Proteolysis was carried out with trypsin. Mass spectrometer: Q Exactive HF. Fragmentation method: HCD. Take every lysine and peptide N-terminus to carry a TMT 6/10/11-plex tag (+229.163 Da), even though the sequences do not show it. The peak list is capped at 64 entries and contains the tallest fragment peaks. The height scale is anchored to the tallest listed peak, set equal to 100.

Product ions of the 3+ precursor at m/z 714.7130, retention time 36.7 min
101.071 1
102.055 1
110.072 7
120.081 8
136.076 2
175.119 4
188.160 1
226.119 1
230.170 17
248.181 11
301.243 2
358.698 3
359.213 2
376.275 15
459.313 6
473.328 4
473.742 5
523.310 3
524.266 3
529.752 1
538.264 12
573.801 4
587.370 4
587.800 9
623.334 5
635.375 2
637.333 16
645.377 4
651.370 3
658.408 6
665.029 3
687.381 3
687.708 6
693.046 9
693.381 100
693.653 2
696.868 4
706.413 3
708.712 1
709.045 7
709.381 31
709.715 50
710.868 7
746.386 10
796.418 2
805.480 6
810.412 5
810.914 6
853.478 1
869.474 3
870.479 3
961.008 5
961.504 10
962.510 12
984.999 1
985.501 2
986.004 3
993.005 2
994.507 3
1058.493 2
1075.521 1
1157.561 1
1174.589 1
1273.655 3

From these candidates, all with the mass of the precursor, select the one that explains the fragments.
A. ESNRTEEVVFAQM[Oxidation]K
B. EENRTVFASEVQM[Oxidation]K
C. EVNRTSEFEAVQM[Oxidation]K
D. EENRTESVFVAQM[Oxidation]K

Pick A, ESNRTEEVVFAQM[Oxidation]K.

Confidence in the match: confident
Interpreted peaks: 101.071 = imm Q | 102.055 = imm E | 120.081 = imm F | 230.170 = whole tag | 358.698 = b4^2 | 359.213 = b1 | 376.275 = y1 | 459.313 = y2-64 | 473.742 = b6^2 | 523.310 = y2 | 529.752 = b7-17^2 | 538.264 = b7^2 | 587.370 = y3-64 | 587.800 = b8^2 | 637.333 = b9^2 | 651.370 = y3 | 658.408 = y4-64 | 693.381 = parent-64^3 | 708.712 = parent-18^3 | 709.045 = parent-17^3 | 710.868 = b10^2 | 746.386 = b11^2 | 805.480 = y5-64 | 810.412 = b12^2 | 810.914 = b12^2 isotope | 869.474 = y5 | 1058.493 = b7-17 | 1075.521 = b7 | 1157.561 = b8-17 | 1174.589 = b8 | 1273.655 = b9